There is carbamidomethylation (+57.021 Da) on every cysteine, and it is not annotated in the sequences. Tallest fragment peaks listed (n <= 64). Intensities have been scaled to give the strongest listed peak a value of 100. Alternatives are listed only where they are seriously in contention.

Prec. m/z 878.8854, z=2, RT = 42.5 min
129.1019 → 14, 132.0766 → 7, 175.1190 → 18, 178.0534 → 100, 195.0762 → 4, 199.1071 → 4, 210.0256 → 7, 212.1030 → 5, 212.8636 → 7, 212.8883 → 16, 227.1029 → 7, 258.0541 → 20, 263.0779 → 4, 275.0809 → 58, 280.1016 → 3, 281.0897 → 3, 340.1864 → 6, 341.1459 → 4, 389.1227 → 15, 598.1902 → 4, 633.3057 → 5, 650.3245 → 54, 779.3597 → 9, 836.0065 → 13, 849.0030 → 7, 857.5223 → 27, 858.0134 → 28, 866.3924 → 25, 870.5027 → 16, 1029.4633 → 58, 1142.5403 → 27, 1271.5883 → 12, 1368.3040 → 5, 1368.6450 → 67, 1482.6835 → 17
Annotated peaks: 175.1190 y1 | 650.3245 y6 | 779.3597 y7 | 866.3924 y8 | 1029.4633 y9 | 1142.5403 y10 | 1271.5883 y11 | 1368.6450 y12 | 1482.6835 y13 | 275.0809 b2 | 389.1227 b3 | 633.3057 y6-NH3 | 258.0541 b2-NH3 | 598.1902 b5-NH3 | 199.1071 internal PE-CO | 212.1030 internal NP | 227.1029 internal PE | 340.1864 internal PEI | 341.1459 internal NPE
Interpretation: NCNPEIYSEPAGYSR
Assignment confidence: near certain, 99%
Modified residues: only the fixed ones; Theoretical neutral mass: 1755.7522 Da; Bond coverage: 9 of 14; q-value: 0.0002; Protein match: LRAT domain-containing protein (DPMN_189900, A0A9D4DVQ5); Location: 92-106; Organism: Dreissena polymorpha

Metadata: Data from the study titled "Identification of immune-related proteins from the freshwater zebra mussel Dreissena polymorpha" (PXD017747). The sample was prepared from Dreissena polymorpha. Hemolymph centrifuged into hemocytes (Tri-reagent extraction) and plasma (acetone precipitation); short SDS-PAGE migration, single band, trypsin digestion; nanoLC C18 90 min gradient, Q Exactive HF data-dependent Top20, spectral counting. The digestion used trypsin. Analysis was carried out on Q Exactive HF.